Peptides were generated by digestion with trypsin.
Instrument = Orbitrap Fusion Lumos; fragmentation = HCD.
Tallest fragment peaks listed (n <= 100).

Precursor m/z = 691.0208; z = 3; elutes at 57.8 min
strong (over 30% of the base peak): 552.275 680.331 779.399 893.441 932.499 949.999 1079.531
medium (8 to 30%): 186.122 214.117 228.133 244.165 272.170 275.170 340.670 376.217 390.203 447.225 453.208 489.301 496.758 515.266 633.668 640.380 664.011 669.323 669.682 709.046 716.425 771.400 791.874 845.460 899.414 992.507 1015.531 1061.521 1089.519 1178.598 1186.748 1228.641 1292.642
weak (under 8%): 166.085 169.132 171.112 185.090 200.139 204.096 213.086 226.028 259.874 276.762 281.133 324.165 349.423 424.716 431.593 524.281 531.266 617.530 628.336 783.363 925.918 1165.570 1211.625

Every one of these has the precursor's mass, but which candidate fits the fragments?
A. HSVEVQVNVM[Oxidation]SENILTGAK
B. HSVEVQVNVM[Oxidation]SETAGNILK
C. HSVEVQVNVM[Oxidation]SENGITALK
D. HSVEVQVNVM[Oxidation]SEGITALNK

A, which is HSVEVQVNVM[Oxidation]SENILTGAK.

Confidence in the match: 99%
Peak identities: 932.50 y9 | 680.33 b6 | 1079.53 y10 | 893.44 b8 | 779.40 b7 | 552.28 b5 | 376.22 y4 | 489.30 y5 | 214.12 internal VN | 496.76 b9 2+ | 845.46 y8 | 275.17 y3 | 453.21 b4 | 1015.53 y10-CH4SO | 992.51 b9 | 1178.60 y11 | 1292.64 y12 | 390.20 b7 2+ | 340.67 b6 2+ | 716.43 y7 | 1061.52 y10-H2O | 1228.64 y12-CH4SO | 791.87 b14 2+ | 669.68 p-CH4SO 3+ | 186.12 internal VN-CO | 228.13 internal VQ | 447.23 b8 2+ | 324.17 b3 | 524.28 a5 | 783.36 b14-NH3 2+ | 531.27 y10-H2O 2+ | 200.14 y2-H2O